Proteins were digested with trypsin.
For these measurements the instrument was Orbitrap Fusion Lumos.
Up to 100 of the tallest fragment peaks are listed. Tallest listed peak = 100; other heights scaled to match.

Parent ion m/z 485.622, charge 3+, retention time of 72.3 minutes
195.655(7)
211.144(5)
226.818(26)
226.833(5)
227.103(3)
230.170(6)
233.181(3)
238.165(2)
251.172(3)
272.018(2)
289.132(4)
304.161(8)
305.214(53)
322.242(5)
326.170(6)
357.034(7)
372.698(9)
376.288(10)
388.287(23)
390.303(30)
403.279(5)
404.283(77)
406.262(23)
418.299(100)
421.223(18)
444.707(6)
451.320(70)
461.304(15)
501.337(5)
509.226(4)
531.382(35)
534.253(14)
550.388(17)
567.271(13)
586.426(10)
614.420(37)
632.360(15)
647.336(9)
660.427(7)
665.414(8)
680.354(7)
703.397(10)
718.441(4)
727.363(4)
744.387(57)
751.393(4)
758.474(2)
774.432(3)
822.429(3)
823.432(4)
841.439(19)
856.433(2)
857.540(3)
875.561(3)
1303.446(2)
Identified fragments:
304.161  y2 +ER
534.253  y4 +TE
647.336  y5 +L
744.387  y6 +P
372.698  y6^2
841.439  y7 +P
421.223  y7^2
404.283  b1 +[TMTpro]-V
501.337  b2 +P
614.420  b3 +L
727.363  y6-NH3
823.432  y7-H2O
376.288  a1
586.426  a3
305.214  tag ion
Peptide matches:
- [TMTpro]-VPLPPLTEER (0.99)
Modifications: a TMTpro tag on the N-terminus
Formula: C60[13C]7H112N14[15N]2O19
Theoretical neutral mass: 1453.8465 Da
Share of listed intensity explained: 40%
Cleavages seen: 7 of 9
Observed mass: 1453.844 Da
Probably co-isolated: [TMTpro]-TPEAALNFMR/3 at m/z 485.26, with y4 567.271, b3 632.360, y5 680.354, b4 703.397, y6 751.393, b5 774.432, y7 822.429